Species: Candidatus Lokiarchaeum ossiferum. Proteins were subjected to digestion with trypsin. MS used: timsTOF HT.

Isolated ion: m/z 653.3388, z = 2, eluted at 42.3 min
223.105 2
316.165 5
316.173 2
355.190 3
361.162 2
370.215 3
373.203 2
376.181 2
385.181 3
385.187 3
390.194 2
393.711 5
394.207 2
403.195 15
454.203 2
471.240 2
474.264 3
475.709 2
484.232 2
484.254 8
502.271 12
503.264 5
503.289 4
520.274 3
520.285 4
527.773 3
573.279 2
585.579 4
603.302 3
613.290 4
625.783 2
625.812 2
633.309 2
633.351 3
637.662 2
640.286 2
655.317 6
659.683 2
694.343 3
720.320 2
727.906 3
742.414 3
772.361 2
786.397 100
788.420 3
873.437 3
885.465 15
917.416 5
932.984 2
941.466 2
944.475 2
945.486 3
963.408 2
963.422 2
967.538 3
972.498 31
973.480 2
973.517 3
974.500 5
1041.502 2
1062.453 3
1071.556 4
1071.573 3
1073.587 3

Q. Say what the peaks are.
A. 390.194: y3; 503.289: y4; 786.397: y7; 393.711: y7++; 885.465: y8; 972.498: y9; 1071.573: y10; 520.274: b5; 385.187: y7-NH3++; 527.773: y10-NH3++; 316.165: b3-H2O; 403.195: b4-H2O; 502.271: b5-H2O

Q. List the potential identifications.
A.
1) FSVSVPADLNEK (0.99)

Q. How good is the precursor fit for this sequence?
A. Theoretical m/z 653.3379; mass error +1.4 ppm.

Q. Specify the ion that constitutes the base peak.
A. The identity of the m/z 786.397 peak is y7: the last 7 residues (PADLNEK), charge 1+.